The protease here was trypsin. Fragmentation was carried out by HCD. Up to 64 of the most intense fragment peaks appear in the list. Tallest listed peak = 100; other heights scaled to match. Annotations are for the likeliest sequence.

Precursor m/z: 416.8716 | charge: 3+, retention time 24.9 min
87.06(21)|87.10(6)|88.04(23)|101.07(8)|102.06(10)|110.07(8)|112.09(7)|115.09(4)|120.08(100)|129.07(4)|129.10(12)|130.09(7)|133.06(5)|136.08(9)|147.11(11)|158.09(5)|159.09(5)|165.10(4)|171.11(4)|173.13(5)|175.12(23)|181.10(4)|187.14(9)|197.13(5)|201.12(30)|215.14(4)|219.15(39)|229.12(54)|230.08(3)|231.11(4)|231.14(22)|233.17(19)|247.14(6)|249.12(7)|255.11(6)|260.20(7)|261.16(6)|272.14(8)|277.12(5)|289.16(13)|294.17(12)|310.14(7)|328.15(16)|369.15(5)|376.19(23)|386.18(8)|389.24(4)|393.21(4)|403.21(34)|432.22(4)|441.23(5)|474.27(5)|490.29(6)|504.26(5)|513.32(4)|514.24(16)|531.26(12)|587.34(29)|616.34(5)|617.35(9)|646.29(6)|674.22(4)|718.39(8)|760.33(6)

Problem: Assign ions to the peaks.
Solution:
- y1 +R, 175.12
- y2 +N, 289.16
- y3 +N, 403.21
- y4 +Q, 531.26
- y5 +D, 646.29
- y6 +N, 760.33
- b2 +VE, 229.12
- b3 +F, 376.19
- y1-NH3, 158.09
- y2-NH3, 272.14
- y3-NH3, 386.18
- y4-NH3, 514.24
- a2, 201.12
- ND internal, 230.08
- FI-CO internal, 233.17
- EF-CO internal, 249.12
- FI internal, 261.16
- EF internal, 277.12
- immonium N, 87.06
- immonium D, 88.04
- immonium Q, 101.07
- immonium E, 102.06
- immonium R-NH3, 112.09
- immonium F, 120.08

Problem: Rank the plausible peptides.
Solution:
- VEFINDQNNR (99%)

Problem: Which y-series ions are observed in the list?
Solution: y1, y2, y3, y4, y5 and y6.

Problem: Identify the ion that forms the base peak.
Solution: That's immonium F at m/z 120.08, in other words the immonium ion of phenylalanine.